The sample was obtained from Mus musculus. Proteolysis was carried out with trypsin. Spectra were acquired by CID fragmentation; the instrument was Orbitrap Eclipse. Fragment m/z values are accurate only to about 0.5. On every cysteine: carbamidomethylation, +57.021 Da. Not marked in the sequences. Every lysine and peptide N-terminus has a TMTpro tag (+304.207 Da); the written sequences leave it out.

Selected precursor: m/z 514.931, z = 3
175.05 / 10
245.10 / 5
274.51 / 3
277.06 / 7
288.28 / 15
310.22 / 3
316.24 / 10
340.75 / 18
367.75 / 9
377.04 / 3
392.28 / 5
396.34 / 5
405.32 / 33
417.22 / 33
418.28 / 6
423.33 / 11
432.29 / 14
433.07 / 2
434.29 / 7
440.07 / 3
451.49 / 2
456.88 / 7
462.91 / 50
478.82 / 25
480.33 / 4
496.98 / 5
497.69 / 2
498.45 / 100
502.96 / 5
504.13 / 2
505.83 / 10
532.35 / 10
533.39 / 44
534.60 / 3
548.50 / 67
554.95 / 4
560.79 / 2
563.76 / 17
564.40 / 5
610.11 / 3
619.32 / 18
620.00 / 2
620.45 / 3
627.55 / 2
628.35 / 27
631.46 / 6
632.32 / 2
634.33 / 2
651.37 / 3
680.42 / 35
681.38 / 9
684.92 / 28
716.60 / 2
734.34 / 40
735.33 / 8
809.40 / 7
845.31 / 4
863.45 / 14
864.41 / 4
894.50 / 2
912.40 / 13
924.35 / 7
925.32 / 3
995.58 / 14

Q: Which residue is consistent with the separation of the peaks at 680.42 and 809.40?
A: With a residue mass of 129.04, glutamate (E) matches the gap of 128.98.

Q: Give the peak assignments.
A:
mz,ion
175.05,y1 +R
288.28,y2 +I
417.22,y3 +E
548.50,y4 +M
619.32,y5 +A
310.22,y5++
734.34,y6 +D
367.75,y6++
863.45,y7 +E
432.29,y7++
505.83,y8++ +F
434.29,b1 +E
533.39,b2 +V
680.42,b3 +F
340.75,b3++
809.40,b4 +E
405.32,b4++
462.91,b5++ +D
995.58,b6 +A
498.45,b6++
563.76,b7++ +M
628.35,b8++ +E
684.92,b9++ +I
423.33,y7-H2O++
418.28,y3 isotope
681.38,b3 isotope
735.33,y6 isotope
864.41,y7 isotope

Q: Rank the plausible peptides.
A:
1) EVFEDAMEIR (99%)

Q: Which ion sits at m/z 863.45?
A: The annotation at m/z 863.45 is y7, which stands for the last 7 residues (EDAMEIR), charge 1+.

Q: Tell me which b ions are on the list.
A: b1, b2, b3, b4, b5, b6, b7, b8 and b9.